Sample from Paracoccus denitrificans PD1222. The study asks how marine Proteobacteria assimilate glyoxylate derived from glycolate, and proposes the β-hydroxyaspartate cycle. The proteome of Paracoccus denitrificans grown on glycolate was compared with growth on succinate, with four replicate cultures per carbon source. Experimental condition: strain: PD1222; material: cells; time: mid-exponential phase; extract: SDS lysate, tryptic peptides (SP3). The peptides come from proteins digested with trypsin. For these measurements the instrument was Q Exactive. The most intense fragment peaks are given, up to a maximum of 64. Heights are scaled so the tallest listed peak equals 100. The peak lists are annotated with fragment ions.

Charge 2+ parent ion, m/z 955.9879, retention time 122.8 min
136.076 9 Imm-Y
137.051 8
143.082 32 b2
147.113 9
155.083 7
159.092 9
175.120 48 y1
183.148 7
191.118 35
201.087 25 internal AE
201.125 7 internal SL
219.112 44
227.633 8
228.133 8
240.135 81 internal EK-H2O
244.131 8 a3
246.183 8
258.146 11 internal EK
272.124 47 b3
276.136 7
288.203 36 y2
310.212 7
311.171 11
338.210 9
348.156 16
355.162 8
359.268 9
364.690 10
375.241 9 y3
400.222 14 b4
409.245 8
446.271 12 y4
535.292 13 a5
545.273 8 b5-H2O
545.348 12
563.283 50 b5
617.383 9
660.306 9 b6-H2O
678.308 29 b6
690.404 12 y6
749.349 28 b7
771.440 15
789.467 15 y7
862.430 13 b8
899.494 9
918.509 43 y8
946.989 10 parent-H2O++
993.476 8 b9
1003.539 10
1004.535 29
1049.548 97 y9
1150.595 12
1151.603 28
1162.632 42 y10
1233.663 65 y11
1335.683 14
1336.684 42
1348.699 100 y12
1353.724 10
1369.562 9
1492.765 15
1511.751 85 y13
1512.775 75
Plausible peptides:
- AAEKYDAIMEVMLASLR [high]
PTMs: none | Chemical formula: C83H139N21O26S2 | Precursor error: -1.5 ppm | Matched intensity: 65% | Bond coverage: 14 of 16 | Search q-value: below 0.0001 | Protein match: Lysine--tRNA ligase (lysS, A1B1N2) | Taxon: Paracoccus denitrificans
Likely co-fragmented peptide: FAEAGVGQFGSGWAWLVK/2 at m/z 955.49, with y1 147.113, b2 219.112, y2 246.183, b3 348.156, y3 359.268, y4 545.348, y9 1003.539, y12 1335.683